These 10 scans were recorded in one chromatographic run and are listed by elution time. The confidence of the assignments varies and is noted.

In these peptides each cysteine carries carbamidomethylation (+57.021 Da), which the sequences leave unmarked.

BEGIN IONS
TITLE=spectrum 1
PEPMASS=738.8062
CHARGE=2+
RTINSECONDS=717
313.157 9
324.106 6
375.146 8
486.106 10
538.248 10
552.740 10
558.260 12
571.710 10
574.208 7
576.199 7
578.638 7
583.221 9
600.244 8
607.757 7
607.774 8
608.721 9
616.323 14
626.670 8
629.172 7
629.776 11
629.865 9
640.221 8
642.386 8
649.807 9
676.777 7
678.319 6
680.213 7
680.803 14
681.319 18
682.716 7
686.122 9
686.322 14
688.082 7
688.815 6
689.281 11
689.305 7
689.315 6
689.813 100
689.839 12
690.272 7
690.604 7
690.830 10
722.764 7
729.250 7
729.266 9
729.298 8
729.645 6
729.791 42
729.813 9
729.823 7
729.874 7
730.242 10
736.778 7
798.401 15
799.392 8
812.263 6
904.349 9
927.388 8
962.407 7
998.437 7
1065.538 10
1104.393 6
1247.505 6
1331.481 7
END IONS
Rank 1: S[+79.9663]ASSEHPPGPSESK (0.35) / SASS[+79.9663]EHPPGPSESK (0.15) / SAS[+79.9663]SEHPPGPSESK (0.05)
The site of the modification is ambiguous.
Fragment annotation, taking the likeliest candidate: 798.40 [y(8)] | 689.81 [p-H3PO4++] | 729.79 [p-H2O++]

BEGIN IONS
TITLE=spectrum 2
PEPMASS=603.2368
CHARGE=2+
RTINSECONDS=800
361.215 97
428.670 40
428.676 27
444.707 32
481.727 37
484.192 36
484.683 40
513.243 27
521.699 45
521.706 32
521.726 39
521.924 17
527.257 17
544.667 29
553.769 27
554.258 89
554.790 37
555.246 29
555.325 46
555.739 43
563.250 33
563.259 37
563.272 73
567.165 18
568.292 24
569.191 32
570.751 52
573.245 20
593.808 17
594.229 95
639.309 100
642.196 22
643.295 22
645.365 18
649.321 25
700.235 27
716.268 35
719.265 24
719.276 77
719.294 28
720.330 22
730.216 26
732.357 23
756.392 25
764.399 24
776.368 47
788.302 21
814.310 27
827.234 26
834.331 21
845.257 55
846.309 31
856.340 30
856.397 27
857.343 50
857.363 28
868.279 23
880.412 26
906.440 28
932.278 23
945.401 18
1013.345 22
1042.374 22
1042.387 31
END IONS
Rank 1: YGEHY[+79.9663]DSVR (0.90) / Y[+79.9663]GEHYDSVR (0.05)
The site of the modification is ambiguous.
PTMs: phosphorylation on Y5 | Bonds covered: 6 of 8 | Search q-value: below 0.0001
Fragment annotation, taking the likeliest candidate: 361.22 [y(3)] | 719.28 [y(5)] | 856.34 [y(6)] | 428.67 [y(6)++] | 1042.39 [y(8)] | 521.71 [y(8)++] | 730.22 [b(5)] | 845.26 [b(6)] | 932.28 [b(7)] | 484.19 [y(7)-H2O++] | 484.68 [y(7)-NH3++] | 827.23 [b(6)-H2O] | 1013.35 [b(8)-H2O] | 594.23 [p-H2O++]

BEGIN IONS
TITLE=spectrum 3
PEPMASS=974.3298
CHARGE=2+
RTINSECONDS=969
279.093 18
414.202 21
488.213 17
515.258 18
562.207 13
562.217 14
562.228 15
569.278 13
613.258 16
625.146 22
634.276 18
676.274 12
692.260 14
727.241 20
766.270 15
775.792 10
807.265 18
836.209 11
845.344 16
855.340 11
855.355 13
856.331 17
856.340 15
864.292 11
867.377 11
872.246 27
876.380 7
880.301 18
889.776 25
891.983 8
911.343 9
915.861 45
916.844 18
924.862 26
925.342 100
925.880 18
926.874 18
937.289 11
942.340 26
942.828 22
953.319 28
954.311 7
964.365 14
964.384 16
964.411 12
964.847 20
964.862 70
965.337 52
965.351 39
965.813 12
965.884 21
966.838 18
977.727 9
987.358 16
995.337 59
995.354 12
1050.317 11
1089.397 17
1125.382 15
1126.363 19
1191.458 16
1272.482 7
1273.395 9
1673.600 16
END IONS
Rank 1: MGGGGAM[+15.9949]NMGDPY[+79.9663]GS[+79.9663]GGQK (0.70) / M[+15.9949]GGGGAMNMGDPY[+79.9663]GS[+79.9663]GGQK (0.10)
The site of the modification is ambiguous.
Fragment annotation, taking the likeliest candidate: 953.32 [y(8)] | 1125.38 [y(10)] | 692.26 [b(8)] | 880.30 [b(10)] | 995.34 [b(11)] | 515.26 [y(6)-H3PO4] | 855.34 [y(8)-H3PO4] | 1050.32 [y(9)-H2O] | 1272.48 [y(12)-H3PO4] | 925.34 [p-H3PO4++] | 965.34 [p-H2O++] | 965.81 [p-NH3++]

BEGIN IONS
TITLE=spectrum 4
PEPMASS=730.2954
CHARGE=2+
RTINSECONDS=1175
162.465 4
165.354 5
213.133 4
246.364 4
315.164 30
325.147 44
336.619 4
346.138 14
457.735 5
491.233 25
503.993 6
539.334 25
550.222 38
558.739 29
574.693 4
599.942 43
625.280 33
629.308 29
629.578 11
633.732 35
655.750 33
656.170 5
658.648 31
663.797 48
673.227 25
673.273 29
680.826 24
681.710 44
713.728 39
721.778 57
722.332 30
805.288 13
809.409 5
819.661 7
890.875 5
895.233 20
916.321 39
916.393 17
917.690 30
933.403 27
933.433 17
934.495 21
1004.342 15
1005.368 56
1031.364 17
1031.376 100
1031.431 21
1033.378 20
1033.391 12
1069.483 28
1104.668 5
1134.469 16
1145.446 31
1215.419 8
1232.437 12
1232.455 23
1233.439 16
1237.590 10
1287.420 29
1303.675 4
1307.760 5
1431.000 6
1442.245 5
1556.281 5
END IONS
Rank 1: NLSNPEMTSGS[+79.9663]DK (0.45) / NLSNPEMTS[+79.9663]GSDK (0.45) / NLSNPEMT[+79.9663]SGSDK (0.10)
The site of the modification is ambiguous.
Fragment annotation, taking the likeliest candidate: 805.29 [y(7)] | 1031.38 [y(9)] | 1232.46 [y(11)] | 673.27 [y(12)++] | 315.16 [b(3)] | 1031.43 [b(10)] | 916.32 [y(8)-H2O] | 933.40 [y(9)-H3PO4] | 1134.47 [y(11)-H3PO4] | 1215.42 [y(11)-NH3] | 721.78 [p-NH3++]

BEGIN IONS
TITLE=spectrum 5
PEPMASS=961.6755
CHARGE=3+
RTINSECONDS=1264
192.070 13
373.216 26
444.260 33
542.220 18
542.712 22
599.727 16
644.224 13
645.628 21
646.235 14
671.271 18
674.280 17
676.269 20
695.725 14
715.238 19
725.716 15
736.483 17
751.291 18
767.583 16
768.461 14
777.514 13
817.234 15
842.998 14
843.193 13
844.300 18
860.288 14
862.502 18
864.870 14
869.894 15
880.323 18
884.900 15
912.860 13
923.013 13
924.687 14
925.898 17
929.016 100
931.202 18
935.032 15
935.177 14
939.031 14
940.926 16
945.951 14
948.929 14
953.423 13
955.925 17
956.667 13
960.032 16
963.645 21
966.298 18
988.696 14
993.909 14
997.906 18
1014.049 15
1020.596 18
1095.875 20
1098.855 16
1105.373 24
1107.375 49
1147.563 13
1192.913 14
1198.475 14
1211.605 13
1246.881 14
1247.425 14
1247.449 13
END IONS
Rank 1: TCEERPAEDGS[+79.9663]DEEDPDS[+79.9663]MEAPTR (0.35) / T[+79.9663]CEERPAEDGS[+79.9663]DEEDPDSMEAPTR (0.15) / T[+79.9663]CEERPAEDGSDEEDPDS[+79.9663]MEAPTR (0.10)
The site of the modification is ambiguous.
Fragment annotation, taking the likeliest candidate: 373.22 [y(3)] | 444.26 [y(4)] | 542.22 [y(9)++] | 599.73 [y(10)++] | 676.27 [b(5)] | 1095.88 [y(19)-NH3++] | 1246.88 [b(21)-H2O++] | 929.02 [p-H3PO4+++]

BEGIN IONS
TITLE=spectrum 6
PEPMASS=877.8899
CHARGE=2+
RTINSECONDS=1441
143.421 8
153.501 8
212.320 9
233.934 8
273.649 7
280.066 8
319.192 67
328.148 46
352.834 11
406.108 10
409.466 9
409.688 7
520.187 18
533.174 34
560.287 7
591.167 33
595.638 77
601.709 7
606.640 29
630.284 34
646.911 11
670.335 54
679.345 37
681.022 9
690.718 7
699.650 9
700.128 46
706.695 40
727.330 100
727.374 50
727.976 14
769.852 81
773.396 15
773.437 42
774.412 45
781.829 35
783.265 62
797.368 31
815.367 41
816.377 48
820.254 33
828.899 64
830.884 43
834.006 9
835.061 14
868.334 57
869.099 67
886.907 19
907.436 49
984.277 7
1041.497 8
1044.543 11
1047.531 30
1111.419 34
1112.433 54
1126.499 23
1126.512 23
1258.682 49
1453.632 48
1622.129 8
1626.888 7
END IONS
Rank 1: AETPTES[+79.9663]VSEPEVATK (0.60) / AETPTESVS[+79.9663]EPEVATK (0.30)
The site of the modification is ambiguous.
Fragment annotation, taking the likeliest candidate: 319.19 [y(3)] | 773.40 [y(7)] | 1126.50 [y(10)] | 1453.63 [y(13)] | 727.33 [y(13)++] | 1111.42 [b(10)] | 797.37 [b(8)-H3PO4] | 828.90 [p-H3PO4++] | 328.15 [int. ETP]

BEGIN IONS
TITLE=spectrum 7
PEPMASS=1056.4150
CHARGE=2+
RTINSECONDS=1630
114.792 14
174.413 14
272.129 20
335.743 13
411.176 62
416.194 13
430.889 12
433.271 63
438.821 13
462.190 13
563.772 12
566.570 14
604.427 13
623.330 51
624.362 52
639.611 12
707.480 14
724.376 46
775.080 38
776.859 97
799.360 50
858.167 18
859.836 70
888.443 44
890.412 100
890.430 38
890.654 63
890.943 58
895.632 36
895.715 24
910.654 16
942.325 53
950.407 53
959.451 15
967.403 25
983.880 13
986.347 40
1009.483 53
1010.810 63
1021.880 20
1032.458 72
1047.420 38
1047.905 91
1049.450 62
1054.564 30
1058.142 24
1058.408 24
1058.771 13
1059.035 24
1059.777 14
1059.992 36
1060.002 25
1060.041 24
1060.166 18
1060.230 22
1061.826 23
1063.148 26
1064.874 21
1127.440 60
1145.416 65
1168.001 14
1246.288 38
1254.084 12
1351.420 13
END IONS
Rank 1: LHCIVTY[+79.9663]CEYCQEEK (0.85)
PTMs: phosphorylation on Y7 | Bonds covered: 5 of 14 | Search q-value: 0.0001
Fragment annotation: 1145.42 [y(8)] | 411.18 [b(3)] | 623.33 [b(5)] | 724.38 [b(6)] | 967.40 [b(7)] | 1127.44 [b(8)] | 1047.91 [p-NH3++]

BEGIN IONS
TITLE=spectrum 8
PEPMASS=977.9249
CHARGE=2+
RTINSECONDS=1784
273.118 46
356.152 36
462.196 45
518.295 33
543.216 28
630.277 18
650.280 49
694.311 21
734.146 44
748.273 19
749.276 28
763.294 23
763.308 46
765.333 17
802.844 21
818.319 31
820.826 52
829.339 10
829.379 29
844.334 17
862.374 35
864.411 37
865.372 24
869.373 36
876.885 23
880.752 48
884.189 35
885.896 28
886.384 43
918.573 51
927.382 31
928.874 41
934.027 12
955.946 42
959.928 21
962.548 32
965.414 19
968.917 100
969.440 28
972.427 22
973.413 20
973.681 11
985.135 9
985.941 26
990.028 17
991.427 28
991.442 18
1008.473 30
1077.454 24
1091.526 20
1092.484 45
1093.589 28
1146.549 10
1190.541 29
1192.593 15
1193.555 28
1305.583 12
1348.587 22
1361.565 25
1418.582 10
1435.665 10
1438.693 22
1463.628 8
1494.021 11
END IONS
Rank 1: NASTFEDVTQVSSAY[+79.9663]QK (0.85)
PTMs: phosphorylation on Y15 | Bonds covered: 6 of 16
Fragment annotation: 763.31 [y(6)] | 862.37 [y(7)] | 1190.54 [y(10)] | 1305.58 [y(11)] | 273.12 [b(3)] | 650.28 [b(6)] | 965.41 [b(9)] | 972.43 [y(8)-H2O] | 973.41 [y(8)-NH3] | 876.89 [y(15)-NH3++] | 356.15 [b(4)-H2O] | 748.27 [b(7)-NH3] | 1348.59 [b(13)-H2O] | 968.92 [p-H2O++]

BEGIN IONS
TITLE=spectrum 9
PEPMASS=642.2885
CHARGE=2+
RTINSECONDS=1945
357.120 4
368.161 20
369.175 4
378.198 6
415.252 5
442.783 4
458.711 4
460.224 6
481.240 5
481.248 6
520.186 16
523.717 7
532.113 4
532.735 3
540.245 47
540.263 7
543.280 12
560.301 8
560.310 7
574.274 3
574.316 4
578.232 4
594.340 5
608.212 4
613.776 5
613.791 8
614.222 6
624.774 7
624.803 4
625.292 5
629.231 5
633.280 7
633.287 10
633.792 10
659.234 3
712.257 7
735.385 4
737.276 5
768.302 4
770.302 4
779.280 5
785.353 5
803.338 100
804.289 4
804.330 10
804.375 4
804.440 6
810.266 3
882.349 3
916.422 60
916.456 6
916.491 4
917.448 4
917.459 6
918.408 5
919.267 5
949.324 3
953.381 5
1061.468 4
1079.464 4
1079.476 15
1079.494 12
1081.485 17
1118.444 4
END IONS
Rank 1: GFYIY[+79.9663]QEGVK (0.99)
PTMs: phosphorylation on Y5 | Bonds covered: 5 of 9 | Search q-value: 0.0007
Fragment annotation: 560.30 [y(5)] | 803.34 [y(6)] | 916.42 [y(7)] | 458.71 [y(7)++] | 1079.48 [y(8)] | 540.25 [y(8)++] | 613.78 [y(9)++] | 368.16 [b(3)] | 481.25 [b(4)] | 543.28 [y(5)-NH3] | 1061.47 [y(8)-H2O] | 633.29 [p-H2O++] | 357.12 [int. IY[+79.9663]] | 520.19 [int. YIY[+79.9663]] | 614.22 [int. IY[+79.9663]QE] | 633.79 [p-H2O++ 13C]

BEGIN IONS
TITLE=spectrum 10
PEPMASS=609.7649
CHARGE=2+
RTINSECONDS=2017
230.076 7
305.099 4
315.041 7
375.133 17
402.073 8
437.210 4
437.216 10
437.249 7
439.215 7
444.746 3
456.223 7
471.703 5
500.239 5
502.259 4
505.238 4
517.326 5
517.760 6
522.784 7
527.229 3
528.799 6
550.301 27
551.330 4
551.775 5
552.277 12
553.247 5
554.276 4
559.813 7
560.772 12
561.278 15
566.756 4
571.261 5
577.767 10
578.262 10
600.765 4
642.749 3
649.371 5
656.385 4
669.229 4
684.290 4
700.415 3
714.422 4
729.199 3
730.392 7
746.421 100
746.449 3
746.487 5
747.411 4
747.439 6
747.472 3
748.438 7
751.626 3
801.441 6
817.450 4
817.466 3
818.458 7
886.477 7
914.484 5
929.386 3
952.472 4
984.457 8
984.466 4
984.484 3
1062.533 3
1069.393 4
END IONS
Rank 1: SM[+15.9949]S[+79.9663]APVIFDR (0.85) / S[+79.9663]M[+15.9949]SAPVIFDR (0.10)
The site of the modification is ambiguous.
PTMs: oxidation on M2 and phosphorylation on S3 | Bonds covered: 7 of 9
Fragment annotation, taking the likeliest candidate: 437.22 [y(3)] | 550.30 [y(4)] | 649.37 [y(5)] | 746.42 [y(6)] | 817.45 [y(7)] | 984.46 [y(8)] | 402.07 [b(3)] | 669.23 [b(6)] | 929.39 [b(8)] | 886.48 [y(8)-H3PO4] | 375.13 [b(4)-H3PO4] | 571.26 [b(6)-H3PO4] | 560.77 [p-H3PO4++] | 577.77 [p-CH4SO++] | 600.77 [p-H2O++] | 315.04 [int. M[+15.9949]S[+79.9663]] | 561.28 [p-H3PO4++ 13C]

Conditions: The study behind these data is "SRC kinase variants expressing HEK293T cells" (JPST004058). Sample organism: Homo sapiens. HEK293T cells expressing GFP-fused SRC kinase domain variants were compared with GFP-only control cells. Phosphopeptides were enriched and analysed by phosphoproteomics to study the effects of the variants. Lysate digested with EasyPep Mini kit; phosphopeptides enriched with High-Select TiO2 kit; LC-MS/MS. Experimental condition: strain: HEK293T; material: cell lysate; extract: TiO2 phosphopeptide enrichment. Protease: trypsin.